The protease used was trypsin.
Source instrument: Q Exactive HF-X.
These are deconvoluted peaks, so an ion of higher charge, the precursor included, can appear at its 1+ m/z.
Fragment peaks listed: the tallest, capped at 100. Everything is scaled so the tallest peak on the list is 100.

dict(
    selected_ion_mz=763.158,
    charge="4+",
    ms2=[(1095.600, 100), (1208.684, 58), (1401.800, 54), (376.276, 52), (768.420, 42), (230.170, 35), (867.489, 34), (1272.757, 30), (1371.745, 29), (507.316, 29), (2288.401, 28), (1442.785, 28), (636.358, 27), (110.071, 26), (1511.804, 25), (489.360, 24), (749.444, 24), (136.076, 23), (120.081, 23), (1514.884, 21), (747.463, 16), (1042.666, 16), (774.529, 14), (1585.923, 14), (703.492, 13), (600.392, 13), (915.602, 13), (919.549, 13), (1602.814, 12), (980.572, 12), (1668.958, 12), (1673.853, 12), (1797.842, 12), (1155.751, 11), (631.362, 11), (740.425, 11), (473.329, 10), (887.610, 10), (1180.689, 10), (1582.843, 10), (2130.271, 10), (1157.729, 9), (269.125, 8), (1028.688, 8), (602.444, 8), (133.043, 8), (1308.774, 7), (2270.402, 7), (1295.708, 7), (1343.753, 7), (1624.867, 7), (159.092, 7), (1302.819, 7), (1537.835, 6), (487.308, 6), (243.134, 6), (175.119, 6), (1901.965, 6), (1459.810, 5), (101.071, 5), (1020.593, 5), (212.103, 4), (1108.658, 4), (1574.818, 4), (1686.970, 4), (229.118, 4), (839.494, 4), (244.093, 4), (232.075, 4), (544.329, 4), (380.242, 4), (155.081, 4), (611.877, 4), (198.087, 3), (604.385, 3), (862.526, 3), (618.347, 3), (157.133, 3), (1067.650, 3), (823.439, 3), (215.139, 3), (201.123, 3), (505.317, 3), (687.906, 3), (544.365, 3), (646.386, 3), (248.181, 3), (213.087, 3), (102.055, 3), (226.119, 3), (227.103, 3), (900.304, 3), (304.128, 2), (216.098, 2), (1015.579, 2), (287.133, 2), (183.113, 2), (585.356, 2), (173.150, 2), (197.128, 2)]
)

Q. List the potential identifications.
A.
1. [TMT6plex]-AATTGHVIDIYAC[Carbamidomethyl]ALDQTGLLEMK[TMT6plex]: 99%

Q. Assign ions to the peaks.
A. imm(Q) at 101.071, imm(E) at 102.055, imm(H) at 110.071, imm(C(cam)) at 133.043, imm(Y) at 136.076, ID-CO internal at 201.123, LE-CO internal at 215.139, DQ-CO internal at 216.098, ID internal at 229.118, whole tag at 230.170, AC[Carbamidomethyl] internal at 232.075, LE internal at 243.134, DQ internal at 244.093, QTG-H2O internal at 269.125, QTG internal at 287.133, y_1 at 376.276, y_2 at 507.316, y_3-H2O at 618.347, b_5 at 631.362, y_3 at 636.358, a_6 at 740.425, y_4 at 749.444, b_6 at 768.420, a_7 at 839.494, y_5 at 862.526, b_7 at 867.489, y_6 at 919.549, b_8 at 980.572, y_7 at 1020.593, b_9 at 1095.600, a_10 at 1180.689, b_10 at 1208.684, a_11 at 1343.753, b_11 at 1371.745, b_12 at 1442.785, a_13 at 1574.818, b_13 at 1602.814, b_14 at 1673.853, b_16 at 1901.965

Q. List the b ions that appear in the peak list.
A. b5, b6, b7, b8, b9, b10, b11, b12, b13, b14 and b16.